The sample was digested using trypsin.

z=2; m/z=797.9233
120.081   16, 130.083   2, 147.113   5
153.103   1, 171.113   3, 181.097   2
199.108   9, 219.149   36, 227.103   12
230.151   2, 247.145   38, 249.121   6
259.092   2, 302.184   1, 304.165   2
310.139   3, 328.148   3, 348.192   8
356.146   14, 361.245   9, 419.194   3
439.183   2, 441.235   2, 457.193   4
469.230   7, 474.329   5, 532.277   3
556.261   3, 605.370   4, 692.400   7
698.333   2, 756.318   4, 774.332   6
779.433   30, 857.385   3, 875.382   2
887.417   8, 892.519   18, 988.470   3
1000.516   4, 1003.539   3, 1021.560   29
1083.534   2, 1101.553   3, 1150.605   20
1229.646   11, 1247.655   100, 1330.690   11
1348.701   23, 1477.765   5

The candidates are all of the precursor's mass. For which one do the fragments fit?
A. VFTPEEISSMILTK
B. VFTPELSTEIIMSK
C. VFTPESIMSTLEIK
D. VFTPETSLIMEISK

(A)
Matched b and y ions by option: 13 for A, 7 for B, 7 for C and 7 for D.

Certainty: very high
Marked peaks:
y1 +K 147.11
y3 +LT 361.25
y4 +I 474.33
y5 +M 605.37
y6 +S 692.40
y7 +S 779.43
y8 +I 892.52
y9 +E 1021.56
y10 +E 1150.61
y11 +P 1247.66
y12 +T 1348.70
b2 +VF 247.15
b3 +T 348.19
y2-H2O 230.15
y11-H2O 1229.65
y12-H2O 1330.69
y13-H2O 1477.77
a2 219.15
internal TP-CO 171.11
internal TP-H2O 181.10
internal TP 199.11
internal PE 227.10
internal EE 259.09
internal TPE-H2O 310.14
internal TPE 328.15
internal PEE 356.15
internal ISSM 419.19
internal TPEE 457.19
internal PEEI 469.23
internal PEEIS 556.26
imm. F 120.08